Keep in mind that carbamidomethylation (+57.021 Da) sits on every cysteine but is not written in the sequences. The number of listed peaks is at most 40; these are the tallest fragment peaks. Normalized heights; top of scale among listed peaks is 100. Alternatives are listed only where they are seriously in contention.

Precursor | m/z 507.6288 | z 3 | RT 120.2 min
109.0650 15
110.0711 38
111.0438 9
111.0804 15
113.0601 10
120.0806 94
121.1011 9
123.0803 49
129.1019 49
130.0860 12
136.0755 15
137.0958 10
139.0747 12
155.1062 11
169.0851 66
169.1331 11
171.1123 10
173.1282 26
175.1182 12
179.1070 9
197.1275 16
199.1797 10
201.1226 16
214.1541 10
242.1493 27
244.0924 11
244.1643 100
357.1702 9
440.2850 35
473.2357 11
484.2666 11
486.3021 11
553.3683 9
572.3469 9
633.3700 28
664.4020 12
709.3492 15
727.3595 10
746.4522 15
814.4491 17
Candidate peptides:
  QILENELQIPVPK - 0.90
Modifications: none
Formula: C69H117N17O21
Precursor error: +2.3 ppm
Bond coverage: 5 of 12
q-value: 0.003
Organism: Mus musculus
Fragment ions: 129.1019 -> y1-H2O, 130.0860 -> y1-NH3, 214.1541 -> a2, 242.1493 -> b2, 244.1643 -> y2, 440.2850 -> y4, 553.3683 -> y5, 664.4020 -> y6-NH3, 709.3492 -> b6-H2O, 727.3595 -> b6

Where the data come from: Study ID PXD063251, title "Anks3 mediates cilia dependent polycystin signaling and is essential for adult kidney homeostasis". Sample species: Mus musculus. Recorded for this sample: strain: Pkd1 flox/flox; Pax8rtTA; TetOCre; material: primary kidney cell culture; extract: anti-Anks3 immunoprecipitate, 75 kDa gel band. Enzymatic digestion was performed using trypsin. Instrument for these spectra: Q Exactive Plus.